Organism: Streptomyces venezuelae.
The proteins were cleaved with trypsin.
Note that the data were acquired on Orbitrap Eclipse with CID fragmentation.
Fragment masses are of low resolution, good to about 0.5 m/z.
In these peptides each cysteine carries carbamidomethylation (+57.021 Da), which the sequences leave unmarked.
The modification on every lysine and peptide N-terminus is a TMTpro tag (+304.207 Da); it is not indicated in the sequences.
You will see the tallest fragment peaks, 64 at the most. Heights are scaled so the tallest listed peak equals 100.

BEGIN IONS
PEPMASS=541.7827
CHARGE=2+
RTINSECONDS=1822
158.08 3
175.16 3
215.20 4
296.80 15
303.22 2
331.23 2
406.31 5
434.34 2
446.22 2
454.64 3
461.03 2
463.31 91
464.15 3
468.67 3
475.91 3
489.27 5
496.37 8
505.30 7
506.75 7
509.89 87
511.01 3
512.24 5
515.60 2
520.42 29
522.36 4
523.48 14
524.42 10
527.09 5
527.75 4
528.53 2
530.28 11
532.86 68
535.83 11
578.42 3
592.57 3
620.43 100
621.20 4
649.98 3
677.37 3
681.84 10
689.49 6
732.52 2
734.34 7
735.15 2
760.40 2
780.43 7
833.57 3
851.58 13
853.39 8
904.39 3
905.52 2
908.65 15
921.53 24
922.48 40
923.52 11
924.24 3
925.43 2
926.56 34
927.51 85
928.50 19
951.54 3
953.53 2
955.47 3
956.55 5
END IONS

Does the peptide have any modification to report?
No.

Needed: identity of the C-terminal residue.
Arginine, written R.

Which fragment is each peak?
175.16 y1 | 303.22 y3 | 463.31 y4 | 578.42 y5 | 677.37 y6 | 406.31 b1 | 505.30 b2 | 620.43 b3 | 780.43 b4 | 851.58 b5 | 908.65 b6 | 158.08 y1-NH3 | 215.20 y2-NH3 | 446.22 y4-NH3 | 833.57 b5-H2O | 592.57 a3 | 532.86 precursor-H2O++ | 464.15 y4 iso1

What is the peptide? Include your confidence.
TVDCAGR (prob. 0.99)

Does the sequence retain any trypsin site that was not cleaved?
Zero.